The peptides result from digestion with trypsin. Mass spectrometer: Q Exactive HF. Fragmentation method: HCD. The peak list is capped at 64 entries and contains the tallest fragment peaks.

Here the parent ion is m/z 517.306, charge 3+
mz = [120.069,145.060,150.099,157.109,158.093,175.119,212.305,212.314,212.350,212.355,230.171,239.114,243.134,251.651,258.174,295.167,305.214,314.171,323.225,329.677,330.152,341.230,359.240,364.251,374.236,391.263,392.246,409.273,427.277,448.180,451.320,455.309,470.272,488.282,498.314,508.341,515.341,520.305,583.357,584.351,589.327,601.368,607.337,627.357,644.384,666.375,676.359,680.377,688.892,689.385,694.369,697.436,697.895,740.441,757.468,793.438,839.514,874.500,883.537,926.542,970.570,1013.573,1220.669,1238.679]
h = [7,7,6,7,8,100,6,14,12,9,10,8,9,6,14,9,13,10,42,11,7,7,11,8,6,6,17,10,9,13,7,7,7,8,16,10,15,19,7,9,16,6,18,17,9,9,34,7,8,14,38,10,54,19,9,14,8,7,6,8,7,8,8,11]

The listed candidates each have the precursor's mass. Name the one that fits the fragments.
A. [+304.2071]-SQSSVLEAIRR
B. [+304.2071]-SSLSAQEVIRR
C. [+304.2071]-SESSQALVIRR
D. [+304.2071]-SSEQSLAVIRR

Choice A ([+304.2071]-SQSSVLEAIRR). b and y ion matches: 10 for A, 2 for B, 3 for C and 3 for D.

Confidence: secure, 99%
Annotation:
| m/z | ion |
|---|---|
| 175.119 | y1 +R |
| 515.341 | y4 +AIR |
| 258.174 | y4++ |
| 644.384 | y5 +E |
| 757.468 | y6 +L |
| 392.246 | b1 +[+304.2071]-S |
| 520.305 | b2 +Q |
| 607.337 | b3 +S |
| 694.369 | b4 +S |
| 793.438 | b5 +V |
| 157.109 | y1-H2O |
| 158.093 | y1-NH3 |
| 427.277 | y3-NH3 |
| 498.314 | y4-NH3 |
| 627.357 | y5-NH3 |
| 740.441 | y6-NH3 |
| 839.514 | y7-NH3 |
| 926.542 | y8-NH3 |
| 1013.573 | y9-NH3 |
| 589.327 | b3-H2O |
| 676.359 | b4-H2O |
| 364.251 | a1 |
| 666.375 | a4 |
| 243.134 | int(LE) |
| 314.171 | int(LEA) |
| 341.230 | int(AIR) |
| 470.272 | int(EAIR) |
| 305.214 | whole tag |